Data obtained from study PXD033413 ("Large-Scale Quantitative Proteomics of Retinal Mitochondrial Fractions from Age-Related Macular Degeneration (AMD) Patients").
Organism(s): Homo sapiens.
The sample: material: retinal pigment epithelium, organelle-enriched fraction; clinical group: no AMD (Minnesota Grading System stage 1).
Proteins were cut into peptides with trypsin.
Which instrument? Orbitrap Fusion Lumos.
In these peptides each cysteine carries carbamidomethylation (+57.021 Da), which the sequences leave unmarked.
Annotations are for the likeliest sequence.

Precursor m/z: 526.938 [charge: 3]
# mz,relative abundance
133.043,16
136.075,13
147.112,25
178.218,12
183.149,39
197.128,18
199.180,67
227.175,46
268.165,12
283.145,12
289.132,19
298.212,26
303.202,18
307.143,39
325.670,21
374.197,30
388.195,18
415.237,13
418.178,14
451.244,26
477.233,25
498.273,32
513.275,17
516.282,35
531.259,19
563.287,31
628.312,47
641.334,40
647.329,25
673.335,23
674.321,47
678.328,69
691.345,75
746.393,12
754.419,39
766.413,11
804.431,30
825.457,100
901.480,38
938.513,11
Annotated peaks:
133.043 → a1
147.112 → y1
289.132 → b2
303.202 → y3
388.195 → b6^2
418.178 → b3
451.244 → y8^2
531.259 → b4
563.287 → y5
673.335 → y6-H2O
674.321 → y6-NH3
678.328 → b5
691.345 → y6
804.431 → y7
901.480 → y8
Candidates, best first: {"CKELFPIQMEGVK": 0.99}
Molecular formula: C70H115N17O20S2
Theoretical neutral mass: 1577.7946 Da
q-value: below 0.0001
Species: Homo sapiens
Order not fixed by the main ion series: C1-K2, M9-E10, G11-V12